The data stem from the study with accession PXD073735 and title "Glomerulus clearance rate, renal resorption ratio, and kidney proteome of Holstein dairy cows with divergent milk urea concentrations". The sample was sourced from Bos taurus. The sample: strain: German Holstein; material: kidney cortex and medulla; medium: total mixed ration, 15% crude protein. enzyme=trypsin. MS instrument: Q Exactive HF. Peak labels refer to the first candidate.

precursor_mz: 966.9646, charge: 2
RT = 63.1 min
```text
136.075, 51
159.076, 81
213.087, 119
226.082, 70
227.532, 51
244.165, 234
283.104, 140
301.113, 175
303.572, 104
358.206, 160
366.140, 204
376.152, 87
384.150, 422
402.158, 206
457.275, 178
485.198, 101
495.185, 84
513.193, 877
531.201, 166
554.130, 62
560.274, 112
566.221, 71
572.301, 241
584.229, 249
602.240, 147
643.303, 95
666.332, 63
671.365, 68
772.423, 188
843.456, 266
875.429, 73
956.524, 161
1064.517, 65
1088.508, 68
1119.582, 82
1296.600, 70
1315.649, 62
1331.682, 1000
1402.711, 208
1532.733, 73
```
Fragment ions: 244.17 -> y2 +PK | 358.21 -> y3 +N | 457.28 -> y4 +V | 572.30 -> y5 +D | 671.37 -> y6 +V | 772.42 -> y7 +T | 843.46 -> y8 +A | 956.52 -> y9 +L | 1119.58 -> y10 +Y | 1331.68 -> y12 +PD | 666.33 -> y12^2+ | 1402.71 -> y13 +A | 301.11 -> b3 +(+27.99)-NTG | 402.16 -> b4 +T | 531.20 -> b5 +E | 602.24 -> b6 +A | 226.08 -> b2-H2O | 283.10 -> b3-H2O | 384.15 -> b4-H2O | 513.19 -> b5-H2O | 584.23 -> b6-H2O | 159.08 -> int(TG) | 213.09 -> int(PD) | 136.08 -> immonium Y
Best hit: (+27.99)-NTGTEAPDYLATVDVNPK
ID confidence: high
Other candidates: -
Elemental formula: C83H129N21O32 | Backbone bonds with an ion: 13 of 17 | Protein: Methanethiol oxidase (SELENBP1, Q2KJ32) | Position in protein: 35-52 | Precursor neutral mass: 1931.915 Da